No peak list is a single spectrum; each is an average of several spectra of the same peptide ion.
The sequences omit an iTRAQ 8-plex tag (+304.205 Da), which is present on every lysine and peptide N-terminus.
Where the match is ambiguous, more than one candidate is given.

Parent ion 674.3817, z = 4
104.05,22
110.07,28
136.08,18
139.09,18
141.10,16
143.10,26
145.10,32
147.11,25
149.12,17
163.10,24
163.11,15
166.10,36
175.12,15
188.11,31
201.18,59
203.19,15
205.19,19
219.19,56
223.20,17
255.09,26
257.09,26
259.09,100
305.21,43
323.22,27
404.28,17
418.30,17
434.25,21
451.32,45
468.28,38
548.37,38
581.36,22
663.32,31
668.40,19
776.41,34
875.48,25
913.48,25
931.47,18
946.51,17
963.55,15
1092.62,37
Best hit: YISMNVTQKPFDNPK
Match probability: 90%
Explained intensity: 24%
Bonds covered: 6 of 14
From protein: Glutathione-binding protein GsiB (gsiB, P75797)
Residues: 270-284
Protein's organism: Escherichia coli
Identified fragments: 104.05 (imm(M)) | 136.08 (imm(Y)) | 305.21 (intact tag) | 451.32 (y1) | 468.28 (b1) | 548.37 (y2) | 581.36 (b2) | 668.40 (b3) | 913.48 (b5)

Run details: Taxon: Escherichia coli. Fragmentation used: HCD.